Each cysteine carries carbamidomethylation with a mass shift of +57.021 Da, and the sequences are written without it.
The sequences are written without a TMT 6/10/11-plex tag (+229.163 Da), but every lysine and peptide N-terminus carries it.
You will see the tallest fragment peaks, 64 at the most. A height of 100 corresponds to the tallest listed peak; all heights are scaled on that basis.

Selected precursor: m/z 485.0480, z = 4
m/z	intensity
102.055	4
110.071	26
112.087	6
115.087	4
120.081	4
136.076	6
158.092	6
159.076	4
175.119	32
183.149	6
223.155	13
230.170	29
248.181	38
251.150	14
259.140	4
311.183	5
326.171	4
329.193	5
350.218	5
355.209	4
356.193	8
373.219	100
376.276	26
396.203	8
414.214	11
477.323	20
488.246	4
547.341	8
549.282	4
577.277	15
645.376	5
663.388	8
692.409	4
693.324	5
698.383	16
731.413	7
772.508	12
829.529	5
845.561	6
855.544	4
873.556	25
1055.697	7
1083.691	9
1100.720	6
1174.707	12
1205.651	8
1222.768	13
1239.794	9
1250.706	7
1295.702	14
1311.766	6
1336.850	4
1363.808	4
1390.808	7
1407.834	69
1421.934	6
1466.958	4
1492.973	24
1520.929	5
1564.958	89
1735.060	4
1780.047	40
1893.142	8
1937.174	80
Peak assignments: 112.087: immonium R-NH3, 158.092: y_1-NH3, 175.119: y_1, 230.170: tag ion, 259.140: y_2-NH3, 326.171: internal PLD, 355.209: y_3-H2O, 356.193: y_3-NH3, 373.219: y_3, 488.246: y_4, 692.409: internal PLRPLD, 698.383: y_6, 772.508: b_3, 845.561: a_4, 855.544: b_4-H2O, 873.556: b_4, 1055.697: a_6, 1083.691: b_6, 1222.768: b_7-NH3, 1239.794: b_7, 1336.850: b_8, 1564.958: b_10, 1937.174: parent
Best candidate: ANKTPLRPLDPTR (99%)
Modifications: only the fixed ones
Precursor error: +0.3 ppm
Intensity explained: 50%
Protein: Eukaryotic translation initiation factor 4 gamma 1 (EIF4G1, Q04637)
Taxon: Homo sapiens
Observed mass: 1936.163 Da
Residues the ladder does not order: A1-K3, P5-L6, P11-T12

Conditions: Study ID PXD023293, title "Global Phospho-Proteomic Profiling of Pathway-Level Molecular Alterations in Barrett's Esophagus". The specimen is from Homo sapiens. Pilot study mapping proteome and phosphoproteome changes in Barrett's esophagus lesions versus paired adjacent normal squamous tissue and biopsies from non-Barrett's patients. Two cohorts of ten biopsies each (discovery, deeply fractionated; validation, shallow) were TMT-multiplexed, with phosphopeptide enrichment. Sample conditions: material: esophageal biopsy; multiplexed: Barrett's esophagus, paired adjacent normal and non-Barrett's control biopsies. Protein digestion was performed with trypsin. Spectrometer: Q Exactive HF-X. Fragments with a clear isotope pattern were recalculated as singly charged ions.